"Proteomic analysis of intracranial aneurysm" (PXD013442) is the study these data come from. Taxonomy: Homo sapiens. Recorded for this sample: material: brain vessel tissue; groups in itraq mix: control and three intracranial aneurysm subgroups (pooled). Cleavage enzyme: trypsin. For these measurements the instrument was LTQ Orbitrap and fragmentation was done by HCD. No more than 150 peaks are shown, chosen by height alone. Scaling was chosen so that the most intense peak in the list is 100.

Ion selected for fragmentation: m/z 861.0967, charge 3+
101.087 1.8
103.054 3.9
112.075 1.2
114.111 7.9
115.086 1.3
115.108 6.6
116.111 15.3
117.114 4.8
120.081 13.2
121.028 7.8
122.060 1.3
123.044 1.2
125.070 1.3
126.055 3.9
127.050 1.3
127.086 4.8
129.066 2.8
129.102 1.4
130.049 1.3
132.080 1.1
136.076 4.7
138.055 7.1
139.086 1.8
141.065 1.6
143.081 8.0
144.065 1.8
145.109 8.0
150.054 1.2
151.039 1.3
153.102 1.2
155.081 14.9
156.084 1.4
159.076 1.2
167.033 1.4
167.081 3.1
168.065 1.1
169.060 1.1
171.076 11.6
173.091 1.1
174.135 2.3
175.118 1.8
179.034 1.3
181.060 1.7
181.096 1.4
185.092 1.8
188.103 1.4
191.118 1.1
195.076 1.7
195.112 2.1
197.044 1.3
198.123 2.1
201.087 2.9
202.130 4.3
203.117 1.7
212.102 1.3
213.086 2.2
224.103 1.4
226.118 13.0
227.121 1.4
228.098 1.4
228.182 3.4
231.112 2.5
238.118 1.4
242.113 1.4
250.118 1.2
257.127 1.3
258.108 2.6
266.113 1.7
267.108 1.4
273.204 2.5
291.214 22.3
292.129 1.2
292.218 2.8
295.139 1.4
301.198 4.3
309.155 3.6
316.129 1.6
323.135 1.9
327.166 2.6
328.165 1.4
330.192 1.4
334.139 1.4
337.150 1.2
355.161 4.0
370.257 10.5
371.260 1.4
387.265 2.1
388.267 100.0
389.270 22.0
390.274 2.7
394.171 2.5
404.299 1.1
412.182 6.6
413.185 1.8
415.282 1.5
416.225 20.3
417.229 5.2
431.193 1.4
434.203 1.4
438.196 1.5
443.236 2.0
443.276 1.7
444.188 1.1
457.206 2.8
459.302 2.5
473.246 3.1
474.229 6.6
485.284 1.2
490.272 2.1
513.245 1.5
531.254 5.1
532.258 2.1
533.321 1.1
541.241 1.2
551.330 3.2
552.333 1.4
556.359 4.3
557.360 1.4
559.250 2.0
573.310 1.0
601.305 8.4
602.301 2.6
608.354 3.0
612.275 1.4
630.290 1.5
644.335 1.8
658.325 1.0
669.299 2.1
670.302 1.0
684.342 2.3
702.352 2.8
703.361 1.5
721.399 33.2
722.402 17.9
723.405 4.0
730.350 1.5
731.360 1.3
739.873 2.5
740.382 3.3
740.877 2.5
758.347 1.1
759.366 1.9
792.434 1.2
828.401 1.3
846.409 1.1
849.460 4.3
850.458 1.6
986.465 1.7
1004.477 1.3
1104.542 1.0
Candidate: [+144.1021]-GVDGQTGSGTVPGAEGFAGAP[+15.9949]GYPK[+144.1021] (prob. 90%)
Matched intensity: 72%; Backbone bonds with an ion: 16 of 24; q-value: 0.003; Protein match: EMILIN-2 (EMILIN2, Q9BXX0); Protein's organism: Homo sapiens; Observed mass: 2580.268 Da; Residues the ladder does not order: G7-S8, G9-T10, P12-A18
Matched peaks:
| m/z | ion |
|---|---|
| 114.11 | reporter |
| 115.11 | reporter |
| 116.11 | reporter |
| 117.11 | reporter |
| 120.08 | imm F |
| 127.09 | internal-PG-CO |
| 129.07 | internal-GA |
| 136.08 | imm Y |
| 141.07 | internal-TG-H2O |
| 143.08 | internal-P[+15.9949]G-CO |
| 145.11 | whole tag |
| 155.08 | internal-PG |
| 156.08 | internal-PG 13C |
| 159.08 | internal-TG |
| 171.08 | internal-P[+15.9949]G |
| 173.09 | internal-AE-CO |
| 174.14 | a1 |
| 185.09 | internal-AP[+15.9949] |
| 201.09 | internal-AE |
| 202.13 | b1 |
| 226.12 | internal-PGA |
| 227.12 | internal-PGA 13C |
| 242.11 | internal-GAP[+15.9949] |
| 258.11 | internal-GAE |
| 273.20 | a2 |
| 291.21 | y1 |
| 292.22 | y1 13C |
| 301.20 | b2 |
| 316.13 | internal-EGF-H2O |
| 334.14 | internal-EGF |
| 355.16 | internal-PGAE |
| 370.26 | y2-H2O |
| 371.26 | y2-H2O 13C |
| 388.27 | y2 |
| 389.27 | y2 13C |
| 390.27 | y2 13C2 |
| 412.18 | internal-PGAEG |
| 413.19 | internal-PGAEG 13C |
| 416.23 | b3 |
| 417.23 | b3 13C |
| 431.19 | internal-P[+15.9949]GYP |
| 473.25 | b4 |
| 533.32 | y3-H2O |
| 551.33 | y3 |
| 552.33 | y3 13C |
| 559.25 | internal-PGAEGF |
| 573.31 | a5 |
| 601.31 | b5 |
| 608.35 | y4 |
| 684.34 | b6-H2O |
| 702.35 | b6 |
| 703.36 | b6 13C |
| 721.40 | y5 |
| 722.40 | y5 13C |
| 723.41 | y5 13C2 |
| 739.87 | y14++ |
| 792.43 | y6 |
| 828.40 | b8-H2O |
| 846.41 | b8 |
| 849.46 | y7 |
| 850.46 | y7 13C |
| 986.47 | b10-H2O |
| 1004.48 | b10 |